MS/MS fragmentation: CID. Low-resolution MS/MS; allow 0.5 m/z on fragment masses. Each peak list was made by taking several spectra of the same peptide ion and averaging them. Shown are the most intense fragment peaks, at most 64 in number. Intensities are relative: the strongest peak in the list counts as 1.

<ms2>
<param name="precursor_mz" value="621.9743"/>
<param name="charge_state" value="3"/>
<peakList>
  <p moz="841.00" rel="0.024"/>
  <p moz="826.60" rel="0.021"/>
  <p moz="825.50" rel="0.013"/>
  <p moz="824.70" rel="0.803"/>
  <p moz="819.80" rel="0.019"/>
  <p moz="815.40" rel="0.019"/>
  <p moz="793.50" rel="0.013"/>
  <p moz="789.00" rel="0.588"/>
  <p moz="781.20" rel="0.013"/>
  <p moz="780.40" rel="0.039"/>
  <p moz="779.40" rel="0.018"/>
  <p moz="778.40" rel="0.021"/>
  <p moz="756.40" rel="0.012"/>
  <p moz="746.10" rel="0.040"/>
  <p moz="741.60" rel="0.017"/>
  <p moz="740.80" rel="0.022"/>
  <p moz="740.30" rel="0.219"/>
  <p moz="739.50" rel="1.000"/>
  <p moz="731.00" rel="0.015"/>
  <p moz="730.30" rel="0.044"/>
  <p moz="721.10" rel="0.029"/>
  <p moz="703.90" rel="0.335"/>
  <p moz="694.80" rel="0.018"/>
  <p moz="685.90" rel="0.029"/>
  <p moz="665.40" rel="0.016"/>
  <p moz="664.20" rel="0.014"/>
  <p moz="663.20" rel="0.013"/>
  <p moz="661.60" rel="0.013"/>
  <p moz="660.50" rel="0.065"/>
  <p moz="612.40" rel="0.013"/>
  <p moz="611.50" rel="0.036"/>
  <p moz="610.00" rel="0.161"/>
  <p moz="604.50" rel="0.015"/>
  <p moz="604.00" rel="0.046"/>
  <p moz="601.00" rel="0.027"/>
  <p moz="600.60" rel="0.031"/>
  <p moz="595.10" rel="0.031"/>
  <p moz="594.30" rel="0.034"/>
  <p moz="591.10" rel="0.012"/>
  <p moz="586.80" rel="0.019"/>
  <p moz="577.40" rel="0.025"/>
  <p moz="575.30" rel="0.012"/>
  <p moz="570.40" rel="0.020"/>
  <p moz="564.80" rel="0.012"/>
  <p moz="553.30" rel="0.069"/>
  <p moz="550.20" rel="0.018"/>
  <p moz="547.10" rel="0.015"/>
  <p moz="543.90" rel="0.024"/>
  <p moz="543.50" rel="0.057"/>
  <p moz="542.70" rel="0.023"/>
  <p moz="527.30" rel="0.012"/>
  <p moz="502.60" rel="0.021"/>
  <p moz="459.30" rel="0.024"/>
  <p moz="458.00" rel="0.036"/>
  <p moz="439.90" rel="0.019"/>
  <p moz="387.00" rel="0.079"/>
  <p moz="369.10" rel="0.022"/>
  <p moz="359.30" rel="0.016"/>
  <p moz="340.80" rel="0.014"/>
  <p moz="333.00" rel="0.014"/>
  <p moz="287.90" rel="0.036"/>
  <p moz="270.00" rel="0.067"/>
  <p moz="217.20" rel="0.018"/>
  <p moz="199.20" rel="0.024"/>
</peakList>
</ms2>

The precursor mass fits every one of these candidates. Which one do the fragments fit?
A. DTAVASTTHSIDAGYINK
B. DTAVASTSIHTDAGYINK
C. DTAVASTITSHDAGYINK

Answer: C

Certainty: confident
Peaks accounted for:
270.00 → b3-H2O
287.90 → b3
387.00 → b4
458.00 → b5
502.60 → y9++
542.70 → b11++
553.30 → y10++
594.30 → y5
610.00 → y11++
703.90 → y13++
739.50 → y14++
789.00 → y15++
824.70 → y16++